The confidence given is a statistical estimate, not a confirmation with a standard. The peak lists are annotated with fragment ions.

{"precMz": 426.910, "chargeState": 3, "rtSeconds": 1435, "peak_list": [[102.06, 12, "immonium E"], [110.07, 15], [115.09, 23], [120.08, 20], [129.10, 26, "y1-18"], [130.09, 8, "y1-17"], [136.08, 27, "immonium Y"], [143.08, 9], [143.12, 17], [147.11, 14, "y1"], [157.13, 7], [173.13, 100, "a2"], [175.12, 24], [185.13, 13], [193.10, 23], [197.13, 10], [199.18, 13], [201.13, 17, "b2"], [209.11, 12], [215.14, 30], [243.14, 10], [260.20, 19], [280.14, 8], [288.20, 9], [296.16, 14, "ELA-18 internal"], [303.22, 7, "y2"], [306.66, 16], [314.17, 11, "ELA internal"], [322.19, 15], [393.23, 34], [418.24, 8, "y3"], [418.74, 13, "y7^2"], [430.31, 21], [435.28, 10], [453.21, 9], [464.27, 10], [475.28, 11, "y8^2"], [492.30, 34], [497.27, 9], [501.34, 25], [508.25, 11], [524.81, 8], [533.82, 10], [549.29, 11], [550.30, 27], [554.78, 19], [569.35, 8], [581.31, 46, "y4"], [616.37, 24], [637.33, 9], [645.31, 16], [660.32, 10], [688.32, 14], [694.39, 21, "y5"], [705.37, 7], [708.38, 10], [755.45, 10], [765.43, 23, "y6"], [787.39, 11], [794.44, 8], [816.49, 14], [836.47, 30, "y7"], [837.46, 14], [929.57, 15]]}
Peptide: SLELAAIYDRK - very strong
Molecular formula: C57H95N15O18 | Explained intensity: 36% | Bond coverage: 9 of 10 | Protein: D-alanine--D-alanine ligase (ddl, A0A8S0VXI6) | Position in protein: 216-226 | Species: Acididesulfobacillus acetoxydans | Measured neutral mass: 1277.708 Da
Further peaks fit a co-eluting peptide: AAAHLSLDAGILK (3+, m/z 427.25): b2 143.08, y2 260.20, y4 430.31, b5 464.27, y5 501.34, y6 616.37, y8 816.49, y9 929.57

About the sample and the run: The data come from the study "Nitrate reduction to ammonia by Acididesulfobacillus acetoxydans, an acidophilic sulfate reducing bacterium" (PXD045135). Species sampled: Acididesulfobacillus acetoxydans. Sample conditions: strain: DSM 29876; material: cells; medium: anoxic basal medium with glycerol and yeast extract; time: mid-exponential phase; treatment: nitrate as electron acceptor (20 mM nitrate). Peptides were produced with trypsin as the protease. The measurements used Orbitrap Exploris 480 as the mass spectrometer and HCD for fragmentation.